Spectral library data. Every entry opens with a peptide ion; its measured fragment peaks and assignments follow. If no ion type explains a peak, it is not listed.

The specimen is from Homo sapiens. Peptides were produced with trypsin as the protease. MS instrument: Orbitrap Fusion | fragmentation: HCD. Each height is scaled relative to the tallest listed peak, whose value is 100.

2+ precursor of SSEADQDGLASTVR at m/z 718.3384
147.08 32 a2
157.06 12 b2-18
159.08 10 AS internal
175.07 13 b2
175.12 48 y1
274.19 11 y2
286.10 67 b3-18
286.14 13 DGL internal
304.11 14 b3
357.14 12 b4-18
375.23 18 y3
462.27 81 y4
472.17 13 b5-18
490.18 37 b5
533.30 87 y5
618.24 11 b6
703.41 100 y7
709.33 40 precursor-18^2+
818.44 96 y8
885.35 44 b9-18
946.49 68 y9
1061.52 56 y10
1132.55 18 y11
How sure: confident, 99%